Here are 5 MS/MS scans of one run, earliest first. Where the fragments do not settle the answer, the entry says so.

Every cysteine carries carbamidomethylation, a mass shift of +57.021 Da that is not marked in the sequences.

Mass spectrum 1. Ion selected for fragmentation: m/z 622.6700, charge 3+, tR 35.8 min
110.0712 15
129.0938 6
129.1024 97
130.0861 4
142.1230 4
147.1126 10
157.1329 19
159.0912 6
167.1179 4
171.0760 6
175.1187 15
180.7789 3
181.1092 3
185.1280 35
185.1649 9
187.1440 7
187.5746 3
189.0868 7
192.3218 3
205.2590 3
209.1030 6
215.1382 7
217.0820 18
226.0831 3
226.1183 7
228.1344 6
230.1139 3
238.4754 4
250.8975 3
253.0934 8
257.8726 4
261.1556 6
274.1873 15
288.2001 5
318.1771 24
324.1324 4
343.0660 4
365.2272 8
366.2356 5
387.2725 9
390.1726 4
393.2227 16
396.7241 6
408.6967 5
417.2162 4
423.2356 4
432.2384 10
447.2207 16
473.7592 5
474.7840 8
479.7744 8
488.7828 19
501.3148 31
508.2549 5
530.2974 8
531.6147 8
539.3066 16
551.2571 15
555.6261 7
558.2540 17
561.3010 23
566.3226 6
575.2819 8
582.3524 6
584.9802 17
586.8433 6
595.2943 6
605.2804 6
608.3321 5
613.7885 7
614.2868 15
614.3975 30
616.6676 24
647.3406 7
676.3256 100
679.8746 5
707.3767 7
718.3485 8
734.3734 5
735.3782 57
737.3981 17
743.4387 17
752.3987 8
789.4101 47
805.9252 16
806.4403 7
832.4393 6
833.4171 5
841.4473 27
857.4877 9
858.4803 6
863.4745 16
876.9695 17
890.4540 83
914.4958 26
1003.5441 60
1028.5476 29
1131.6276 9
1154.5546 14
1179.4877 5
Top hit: LAAHDNLKLTITQEGNK (prob. 90%)
Monoisotopic mass: 1865.0007 Da | Source protein: Fatty acid-binding protein, intestinal (FABP2, P12104)
Explained peaks: 110.0712 immonium H, 129.1024 y1-H2O, 130.0861 y1-NH3, 147.1126 y1, 157.1329 a2, 167.1179 b2-H2O, 181.1092 int(AH-CO), 185.1280 b2, 187.1440 int(LT-CO), 209.1030 int(AH), 215.1382 int(LT), 228.1344 int(NL), 230.1139 int(TQ), 253.0934 int(HD), 261.1556 y2, 318.1771 y3, 324.1324 int(AHD), 365.2272 a4, 393.2227 b4, 423.2356 b8-H2O++, 432.2384 b8++, 447.2207 y4, 479.7744 b9-H2O++, 488.7828 b9++, 508.2549 b5, 530.2974 b10-H2O++, 539.3066 b10++, 558.2540 y5-NH3, 561.3010 y15+++, 566.3226 y10++, 575.2819 y5, 584.9802 y16+++, 586.8433 b11-H2O++, 616.6676 precursor-H2O+++, 676.3256 y6, 718.3485 b7-NH3, 735.3782 b7, 737.3981 y13++, 789.4101 y7, 805.9252 y14++, 832.4393 y15-H2O++, 841.4473 y15++, 863.4745 b8, 876.9695 y16++, 890.4540 y8, 1003.5441 y9, 1131.6276 y10

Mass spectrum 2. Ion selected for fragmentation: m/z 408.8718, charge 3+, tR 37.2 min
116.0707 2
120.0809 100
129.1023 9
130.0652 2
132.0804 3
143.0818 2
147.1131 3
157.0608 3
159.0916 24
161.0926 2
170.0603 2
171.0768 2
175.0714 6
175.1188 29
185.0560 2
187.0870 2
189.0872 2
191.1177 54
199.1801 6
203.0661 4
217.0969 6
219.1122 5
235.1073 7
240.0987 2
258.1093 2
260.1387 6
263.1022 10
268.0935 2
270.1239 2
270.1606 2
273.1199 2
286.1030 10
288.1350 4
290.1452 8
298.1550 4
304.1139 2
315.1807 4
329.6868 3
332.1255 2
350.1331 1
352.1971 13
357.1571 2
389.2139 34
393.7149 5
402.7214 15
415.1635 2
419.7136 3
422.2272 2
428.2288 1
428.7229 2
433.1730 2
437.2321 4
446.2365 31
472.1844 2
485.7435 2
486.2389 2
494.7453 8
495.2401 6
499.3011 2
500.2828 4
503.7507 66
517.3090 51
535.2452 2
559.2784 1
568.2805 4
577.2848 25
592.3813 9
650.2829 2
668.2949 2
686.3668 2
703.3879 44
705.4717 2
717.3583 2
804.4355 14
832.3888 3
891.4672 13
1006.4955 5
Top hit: AFDSTWKVDR (prob. 99%)
Monoisotopic mass: 1223.5935 Da | Source protein: Fatty acid-binding protein, intestinal (FABP2, P12104)
Explained peaks: 120.0809 immonium F, 159.0916 immonium W, 161.0926 int(ST-CO), 171.0768 int(ST-H2O), 175.0714 int(DS-CO), 175.1188 y1, 185.0560 int(DS-H2O), 189.0872 int(ST), 191.1177 a2, 203.0661 int(DS), 219.1122 b2, 235.1073 int(FD-CO), 260.1387 int(TW-CO), 263.1022 int(FD), 270.1239 int(TW-H2O), 273.1199 y2-NH3, 286.1030 int(DST-H2O), 288.1350 int(TW), 290.1452 y2, 304.1139 int(DST), 315.1807 int(WK), 332.1255 int(FDS-H2O), 350.1331 int(FDS), 352.1971 y5++, 389.2139 y3, 393.7149 y6-H2O++, 402.7214 y6++, 437.2321 y7-H2O++, 446.2365 y7++, 494.7453 y8-H2O++, 495.2401 y8-NH3++, 499.3011 y4-H2O, 500.2828 y4-NH3, 503.7507 y8++, 517.3090 y4, 568.2805 y9-H2O++, 577.2848 y9++, 686.3668 y5-NH3, 703.3879 y5, 804.4355 y6, 891.4672 y7, 1006.4955 y8

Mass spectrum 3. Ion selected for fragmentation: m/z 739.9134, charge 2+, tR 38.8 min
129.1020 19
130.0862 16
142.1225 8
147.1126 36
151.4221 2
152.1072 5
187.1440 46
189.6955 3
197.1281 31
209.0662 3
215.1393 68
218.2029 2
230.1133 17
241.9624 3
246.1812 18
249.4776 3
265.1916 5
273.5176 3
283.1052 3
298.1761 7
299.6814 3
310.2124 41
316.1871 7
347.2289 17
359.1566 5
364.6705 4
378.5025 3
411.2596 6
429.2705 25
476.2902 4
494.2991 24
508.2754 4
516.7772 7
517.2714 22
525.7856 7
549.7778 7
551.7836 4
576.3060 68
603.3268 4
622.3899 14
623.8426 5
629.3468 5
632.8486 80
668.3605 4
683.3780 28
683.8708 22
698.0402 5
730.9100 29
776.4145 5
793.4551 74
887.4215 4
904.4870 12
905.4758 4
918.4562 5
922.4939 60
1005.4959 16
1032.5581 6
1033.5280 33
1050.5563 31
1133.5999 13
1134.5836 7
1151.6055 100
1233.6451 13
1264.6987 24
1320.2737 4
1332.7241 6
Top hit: LTITQEGNKFTVK (prob. 99%)
Monoisotopic mass: 1477.8140 Da | Source protein: Fatty acid-binding protein, intestinal (FABP2, P12104)
Explained peaks: 129.1020 y1-H2O, 130.0862 y1-NH3, 147.1126 y1, 187.1440 a2, 197.1281 b2-H2O, 215.1393 b2, 230.1133 int(TQ), 246.1812 y2, 298.1761 int(TIT-H2O), 310.2124 b3-H2O, 316.1871 int(TIT), 347.2289 y3, 359.1566 int(TQE), 411.2596 b4-H2O, 429.2705 b4, 476.2902 y4-H2O, 494.2991 y4, 516.7772 y9-H2O++, 517.2714 y9-NH3++, 525.7856 y9++, 576.3060 y10++, 622.3899 y5, 623.8426 y11-H2O++, 632.8486 y11++, 668.3605 b6-H2O, 683.3780 y12++, 730.9100 precursor-H2O++, 793.4551 y7, 904.4870 y8-H2O, 905.4758 y8-NH3, 922.4939 y8, 1032.5581 y9-H2O, 1033.5280 y9-NH3, 1050.5563 y9, 1133.5999 y10-H2O, 1134.5836 y10-NH3, 1151.6055 y10, 1233.6451 b11, 1264.6987 y11, 1332.7241 b12

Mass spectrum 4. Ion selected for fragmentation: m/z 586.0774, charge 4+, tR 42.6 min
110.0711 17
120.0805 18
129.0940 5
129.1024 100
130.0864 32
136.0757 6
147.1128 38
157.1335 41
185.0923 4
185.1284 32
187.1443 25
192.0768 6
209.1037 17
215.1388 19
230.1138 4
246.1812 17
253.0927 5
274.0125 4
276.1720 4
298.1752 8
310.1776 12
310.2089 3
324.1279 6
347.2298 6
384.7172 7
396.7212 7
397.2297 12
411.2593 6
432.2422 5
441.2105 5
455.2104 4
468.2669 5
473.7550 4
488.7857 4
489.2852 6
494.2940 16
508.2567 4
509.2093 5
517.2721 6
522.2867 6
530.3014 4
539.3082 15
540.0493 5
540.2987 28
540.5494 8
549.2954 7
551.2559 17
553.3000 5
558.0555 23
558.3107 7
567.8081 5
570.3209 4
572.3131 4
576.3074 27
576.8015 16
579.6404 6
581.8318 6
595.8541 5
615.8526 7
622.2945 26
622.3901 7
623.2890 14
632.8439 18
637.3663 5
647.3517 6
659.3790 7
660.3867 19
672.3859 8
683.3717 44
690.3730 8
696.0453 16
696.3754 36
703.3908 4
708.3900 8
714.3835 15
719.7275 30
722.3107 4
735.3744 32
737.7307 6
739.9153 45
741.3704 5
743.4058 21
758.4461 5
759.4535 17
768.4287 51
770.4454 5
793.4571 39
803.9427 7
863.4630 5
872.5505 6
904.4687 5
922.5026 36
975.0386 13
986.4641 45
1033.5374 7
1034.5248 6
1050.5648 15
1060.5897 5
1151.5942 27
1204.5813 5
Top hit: LAAHDNLKLTITQEGNKFTVK (prob. 99%)
Monoisotopic mass: 2340.2801 Da | Source protein: Fatty acid-binding protein, intestinal (FABP2, P12104)
Explained peaks: 110.0711 immonium H, 120.0805 immonium F, 129.1024 y1-H2O, 130.0864 y1-NH3, 147.1128 y1, 157.1335 a2, 185.1284 b2, 187.1443 int(LT-CO), 209.1037 int(AH), 215.1388 int(LT), 230.1138 int(TQ), 246.1812 y2, 253.0927 int(HD), 276.1720 int(KF), 324.1279 int(AHD), 347.2298 y3, 397.2297 y7++, 432.2422 b8++, 488.7857 b9++, 494.2940 y4, 508.2567 b5, 517.2721 y9-NH3++, 522.2867 y18++++, 530.3014 b10-H2O++, 539.3082 b10++, 540.0493 y19++++, 576.3074 y10++, 581.8318 precursor-NH3++++, 595.8541 b11++, 622.2945 b6, 622.3901 y5, 632.8439 y11++, 637.3663 b12-H2O++, 683.3717 y12++, 696.0453 y18+++, 696.3754 y18+++ M+1, 719.7275 y19+++, 735.3744 b7, 739.9153 y13++, 743.4058 y20+++, 793.4571 y7, 863.4630 b8, 922.5026 y8, 975.0386 y17++, 1033.5374 y9-NH3, 1050.5648 y9, 1060.5897 b10-NH3, 1151.5942 y10

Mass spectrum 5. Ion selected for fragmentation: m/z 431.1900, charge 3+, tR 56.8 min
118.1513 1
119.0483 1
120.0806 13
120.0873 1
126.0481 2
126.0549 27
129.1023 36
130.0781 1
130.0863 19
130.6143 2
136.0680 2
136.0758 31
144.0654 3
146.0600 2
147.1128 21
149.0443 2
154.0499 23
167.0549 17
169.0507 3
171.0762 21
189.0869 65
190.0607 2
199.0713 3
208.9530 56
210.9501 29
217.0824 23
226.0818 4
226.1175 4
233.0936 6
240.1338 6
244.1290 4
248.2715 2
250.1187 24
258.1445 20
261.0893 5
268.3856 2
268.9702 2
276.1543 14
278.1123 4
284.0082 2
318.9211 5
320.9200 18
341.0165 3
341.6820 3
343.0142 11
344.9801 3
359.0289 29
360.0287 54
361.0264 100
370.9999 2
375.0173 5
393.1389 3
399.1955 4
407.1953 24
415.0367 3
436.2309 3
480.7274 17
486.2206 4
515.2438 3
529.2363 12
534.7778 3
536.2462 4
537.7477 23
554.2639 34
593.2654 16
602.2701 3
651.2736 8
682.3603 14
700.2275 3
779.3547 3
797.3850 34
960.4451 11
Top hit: SENYDKFMEK at M+1 (prob. 70%); or SEN[Deamidated]YDKFMEK (prob. 15%)
Source protein: Fatty acid-binding protein, intestinal (FABP2, P12104)
Explained peaks for the first candidate: 120.0806 immonium F, 129.1023 y1-H2O, 130.0863 y1-NH3, 136.0758 immonium Y, 147.1128 y1, 189.0869 a2, 199.0713 b2-H2O, 217.0824 b2, 233.0936 int(ME-CO), 244.1290 int(DK), 250.1187 int(NY-CO), 258.1445 y2-H2O, 261.0893 int(ME), 276.1543 y2, 278.1123 int(NY), 341.6820 y5++, 393.1389 int(NYD), 399.1955 y6++, 407.1953 y3, 480.7274 y7++, 529.2363 y8-NH3++, 536.2462 y4-H2O, 537.7477 y8++, 554.2639 y4, 593.2654 y9-H2O++, 602.2701 y9++, 682.3603 y5, 797.3850 y6, 960.4451 y7

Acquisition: Species sampled: Homo sapiens. Digestion: trypsin. Which fragmentation method? HCD.